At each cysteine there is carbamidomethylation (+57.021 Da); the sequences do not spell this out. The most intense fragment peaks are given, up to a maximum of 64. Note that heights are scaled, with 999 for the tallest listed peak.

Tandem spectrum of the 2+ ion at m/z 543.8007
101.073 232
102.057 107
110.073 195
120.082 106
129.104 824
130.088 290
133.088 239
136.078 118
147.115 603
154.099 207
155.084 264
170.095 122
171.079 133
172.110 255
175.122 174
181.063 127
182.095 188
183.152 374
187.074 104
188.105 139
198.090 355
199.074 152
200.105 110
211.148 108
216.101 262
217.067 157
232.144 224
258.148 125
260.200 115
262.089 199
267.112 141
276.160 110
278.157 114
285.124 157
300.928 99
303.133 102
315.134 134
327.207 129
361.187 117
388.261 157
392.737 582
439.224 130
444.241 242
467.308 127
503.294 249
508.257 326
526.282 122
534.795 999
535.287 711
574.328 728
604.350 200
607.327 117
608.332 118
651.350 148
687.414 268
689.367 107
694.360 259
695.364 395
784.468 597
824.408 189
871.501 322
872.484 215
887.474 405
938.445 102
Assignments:
y1 147.115
y2 260.200
y3 388.261
y4 503.294
y5 574.328
y6 687.414
y7 784.468
y7^2 392.737
y8 871.501
b2 216.101
b3 303.133
y1-H2O 129.104
y1-NH3 130.088
b2-H2O 198.090
b2-NH3 199.074
b3-H2O 285.124
a1 101.073
a2 188.105
p-H2O^2 534.795
p-NH3^2 535.287
internal-PI-CO 183.152
internal-AD 187.074
internal-PI 211.148
internal-ADQ 315.134
Rank 1: QSSPIADQLK - very strong
Mass error: +13.9 ppm
Intensity explained: 55%
Bonds covered: 8 of 9
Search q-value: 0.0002
Protein: Glycerol kinase (glpK, A0AAW9JWY8)
Order not fixed by the main ion series: Q1-S2
Likely interfering peptide: M[Oxidation]NESVFEGR (2+), giving y1 175.122, y2 232.144, b2 262.089, y3 361.187, y4 508.257, y5 607.327, y6 694.360

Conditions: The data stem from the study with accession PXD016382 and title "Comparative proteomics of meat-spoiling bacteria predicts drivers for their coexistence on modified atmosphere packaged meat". Digested with trypsin. Run on Q Exactive HF-X, fragmented with HCD.